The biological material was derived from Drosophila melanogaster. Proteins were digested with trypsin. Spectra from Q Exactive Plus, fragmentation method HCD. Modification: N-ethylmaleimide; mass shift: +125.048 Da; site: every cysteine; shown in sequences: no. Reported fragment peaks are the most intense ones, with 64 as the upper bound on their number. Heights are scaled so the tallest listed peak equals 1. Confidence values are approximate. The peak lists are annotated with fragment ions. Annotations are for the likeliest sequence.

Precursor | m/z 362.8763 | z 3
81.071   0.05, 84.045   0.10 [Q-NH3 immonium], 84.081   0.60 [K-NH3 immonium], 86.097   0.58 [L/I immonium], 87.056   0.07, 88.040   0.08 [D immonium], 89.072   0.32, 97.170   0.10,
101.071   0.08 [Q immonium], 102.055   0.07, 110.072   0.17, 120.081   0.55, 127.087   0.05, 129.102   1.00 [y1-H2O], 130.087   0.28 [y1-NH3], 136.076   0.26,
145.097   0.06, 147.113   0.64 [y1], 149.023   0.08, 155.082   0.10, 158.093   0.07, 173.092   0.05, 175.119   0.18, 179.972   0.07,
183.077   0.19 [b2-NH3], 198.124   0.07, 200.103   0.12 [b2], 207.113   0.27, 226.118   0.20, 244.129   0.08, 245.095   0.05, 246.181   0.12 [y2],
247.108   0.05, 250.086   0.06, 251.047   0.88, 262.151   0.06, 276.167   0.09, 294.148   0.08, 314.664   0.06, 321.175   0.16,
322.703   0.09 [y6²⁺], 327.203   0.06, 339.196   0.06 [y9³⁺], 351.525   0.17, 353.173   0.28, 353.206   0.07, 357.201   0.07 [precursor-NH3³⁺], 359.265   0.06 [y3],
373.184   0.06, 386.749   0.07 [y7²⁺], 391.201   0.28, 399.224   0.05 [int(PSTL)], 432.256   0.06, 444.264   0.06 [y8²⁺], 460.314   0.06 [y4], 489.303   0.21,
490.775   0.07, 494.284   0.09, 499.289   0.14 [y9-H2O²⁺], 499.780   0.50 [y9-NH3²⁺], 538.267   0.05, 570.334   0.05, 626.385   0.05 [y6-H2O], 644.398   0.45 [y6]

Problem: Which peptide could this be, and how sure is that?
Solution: AQDKPSTLVK
Reliability: 99%
Alternative assignments: none